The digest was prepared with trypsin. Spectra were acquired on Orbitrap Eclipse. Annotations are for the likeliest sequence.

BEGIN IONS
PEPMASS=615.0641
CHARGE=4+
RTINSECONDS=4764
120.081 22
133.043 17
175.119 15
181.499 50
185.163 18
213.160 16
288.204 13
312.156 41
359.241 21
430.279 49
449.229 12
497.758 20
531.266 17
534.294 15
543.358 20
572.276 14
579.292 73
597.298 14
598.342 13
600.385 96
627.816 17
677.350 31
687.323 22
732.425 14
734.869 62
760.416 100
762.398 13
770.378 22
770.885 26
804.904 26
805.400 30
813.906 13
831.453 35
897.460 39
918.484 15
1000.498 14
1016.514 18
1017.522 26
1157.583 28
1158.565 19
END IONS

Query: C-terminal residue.
Arginine, i.e. R.

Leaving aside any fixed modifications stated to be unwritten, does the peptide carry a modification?
Yes. On the peptide: carbamidomethylation on C17.

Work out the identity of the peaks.
y1+ (175.119); y2+ (288.204); y3+ (359.241); y4+ (430.279); y5+ (543.358); y6+ (600.385); y7+ (760.416); y8+ (831.453); y9+ (918.484); b6+ (687.323); b8+ (897.460); b8++ (449.229); b9++ (497.758); b10+ (1157.583); b10++ (579.292); b11++ (627.816); b12++ (677.350); b13++ (734.869); b14++ (770.378); b15++ (813.906); b15-H2O++ (804.904); PVD internal (312.156); PYPVD internal (572.276); imm(C(cam)) (133.043); b14++ isotope (770.885); b15-H2O++ isotope (805.400)

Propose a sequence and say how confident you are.
SPDLHHPLPYPVDASAC[Carbamidomethyl]GLAALR (confident, 99%)

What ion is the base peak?
Ion y7+ is the peak at m/z 760.416: the last 7 residues (CGLAALR), charge 1+.

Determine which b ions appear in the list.
b6, b8, b9, b10, b11, b12, b13, b14 and b15.

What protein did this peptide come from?
Dolichyl-diphosphooligosaccharide--protein glycosyltransferase subunit 1 (TGME49_202572, S8GNS1), residues 205 to 227.

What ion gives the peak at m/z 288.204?
m/z 288.204 is labelled y2+, which refers to the last 2 residues (LR), charge 1+.